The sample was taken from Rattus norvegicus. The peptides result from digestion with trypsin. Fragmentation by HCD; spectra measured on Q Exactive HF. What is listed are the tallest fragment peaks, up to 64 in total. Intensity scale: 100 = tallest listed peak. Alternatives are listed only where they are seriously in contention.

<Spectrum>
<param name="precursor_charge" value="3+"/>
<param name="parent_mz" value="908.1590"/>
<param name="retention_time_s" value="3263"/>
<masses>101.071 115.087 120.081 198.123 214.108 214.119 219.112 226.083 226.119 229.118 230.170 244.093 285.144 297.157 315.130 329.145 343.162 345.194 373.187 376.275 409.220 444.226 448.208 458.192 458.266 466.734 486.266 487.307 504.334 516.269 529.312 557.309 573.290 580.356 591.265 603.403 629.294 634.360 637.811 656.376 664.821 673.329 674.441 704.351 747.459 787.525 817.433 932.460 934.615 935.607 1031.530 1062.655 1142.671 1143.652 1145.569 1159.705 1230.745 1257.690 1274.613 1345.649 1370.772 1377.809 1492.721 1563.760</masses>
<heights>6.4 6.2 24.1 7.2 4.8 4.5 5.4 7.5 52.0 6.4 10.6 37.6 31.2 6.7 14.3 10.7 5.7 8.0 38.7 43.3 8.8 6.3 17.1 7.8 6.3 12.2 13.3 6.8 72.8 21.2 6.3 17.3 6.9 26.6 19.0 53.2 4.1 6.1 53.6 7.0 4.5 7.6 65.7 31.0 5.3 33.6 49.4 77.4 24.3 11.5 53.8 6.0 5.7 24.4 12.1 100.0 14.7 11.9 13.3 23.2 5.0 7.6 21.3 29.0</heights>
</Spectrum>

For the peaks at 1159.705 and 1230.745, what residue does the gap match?
Between the peaks lies a gap of 71.040, matching alanine (A), for which the residue mass is 71.037.

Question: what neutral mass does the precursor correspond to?
Computed: 2721.455 Da. Method: (m/z − 1.00728) × 3.

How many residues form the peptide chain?
It contains 20 residues.

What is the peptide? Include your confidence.
(tmt)-DMDLIDVNEAFAPQFLAVQK(tmt)
How sure: high

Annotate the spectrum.
101.071  immonium Q
120.081  immonium F
198.123  internal-PQ-CO
214.119  internal-VN
219.112  internal-AF
226.083  internal-NE-H2O
226.119  internal-PQ
229.118  internal-DL
230.170  tag ion
244.093  internal-NE
297.157  internal-APQ
315.130  internal-NEA
329.145  internal-DVN
343.162  internal-VNE
345.194  b1
373.187  internal-PQF
376.275  y1
444.226  internal-FAPQ
458.192  internal-DVNE
487.307  y2-NH3
504.334  y2
557.309  internal-PQFLA
580.356  y8++
591.265  b3
603.403  y3
656.376  internal-PQFLAV
674.441  y4
704.351  b4
787.525  y5
817.433  b5
932.460  b6
1031.530  b7
1062.655  y7
1142.671  y8-NH3
1145.569  b8
1159.705  y8
1230.745  y9
1274.613  b9
1345.649  b10
1377.809  y10
1492.721  b11
1563.760  b12

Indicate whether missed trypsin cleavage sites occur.
Zero missed sites.